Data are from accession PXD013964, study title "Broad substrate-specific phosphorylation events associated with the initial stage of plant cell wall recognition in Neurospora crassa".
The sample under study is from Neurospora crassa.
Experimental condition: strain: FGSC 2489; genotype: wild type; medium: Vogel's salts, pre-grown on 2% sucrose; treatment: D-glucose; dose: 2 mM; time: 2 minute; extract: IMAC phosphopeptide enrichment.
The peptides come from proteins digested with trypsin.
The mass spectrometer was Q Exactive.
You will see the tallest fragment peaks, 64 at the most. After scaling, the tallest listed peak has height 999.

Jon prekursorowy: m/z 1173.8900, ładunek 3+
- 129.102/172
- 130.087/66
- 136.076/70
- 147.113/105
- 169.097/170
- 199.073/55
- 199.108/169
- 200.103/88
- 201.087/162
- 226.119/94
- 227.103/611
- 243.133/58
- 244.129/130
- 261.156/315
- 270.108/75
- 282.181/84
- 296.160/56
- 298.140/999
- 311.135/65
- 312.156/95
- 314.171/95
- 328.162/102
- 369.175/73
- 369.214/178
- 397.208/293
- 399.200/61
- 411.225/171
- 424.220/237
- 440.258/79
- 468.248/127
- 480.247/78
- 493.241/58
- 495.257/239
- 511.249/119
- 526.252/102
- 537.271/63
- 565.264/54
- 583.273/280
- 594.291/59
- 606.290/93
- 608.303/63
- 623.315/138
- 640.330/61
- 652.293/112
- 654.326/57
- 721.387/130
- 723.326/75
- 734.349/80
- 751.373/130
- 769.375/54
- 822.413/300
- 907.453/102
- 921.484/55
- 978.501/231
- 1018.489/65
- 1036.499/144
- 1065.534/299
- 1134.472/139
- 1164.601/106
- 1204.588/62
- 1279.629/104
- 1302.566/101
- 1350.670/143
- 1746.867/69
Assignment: EAIAGS[+79.9663]PLGEEPAIESAAPEAVADVSGVAQQAYNK
Certainty: 99%
Modifications: phosphorylation on S6
Matched intensity: 85%
Bond coverage: 18 of 34
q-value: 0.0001
Protein: G2/M phase checkpoint control protein Sum2 (NCU03366, Q7RX24)
Precursor neutral mass: 3518.648 Da
Identified fragments: y_1 +K at 147.11, y_2 +N at 261.16, y_3 +Y at 424.22, y_4 +A at 495.26, y_5 +Q at 623.32, y_6 +Q at 751.37, y_7 +A at 822.41, y_8 +V at 921.48, y_9 +G at 978.50, y_10 +S at 1065.53, y_11 +V at 1164.60, y_12 +D at 1279.63, y_13 +A at 1350.67, y_17 at 1746.87, b_2 +EA at 201.09, b_3 +I at 314.17, b_11 at 1134.47, b_13 +PA at 1302.57, y_1-18 at 129.10, y_1-17 at 130.09, y_2-17 at 244.13, y_5-17 at 606.29, y_6-17 at 734.35, b_3-18 at 296.16, b_6-98 at 511.25, b_7-98 at 608.30, b_8-98 at 721.39, b_10-98 at 907.45, b_11-98 at 1036.50, b_13-98 at 1204.59, int. PA at 169.10, int. EP-28 at 199.11, int. AQ at 200.10, int. EP at 227.10, int. IE at 243.13, int. PAI at 282.18, int. EPA at 298.14, int. AQQ at 328.16, int. AAPE at 369.18, int. PLGE at 397.21, int. AQQA at 399.20, int. EPAI at 411.23, int. PEAVA at 468.25, int. PLGEE at 526.25, int. PEAVAD at 583.27, Y immonium at 136.08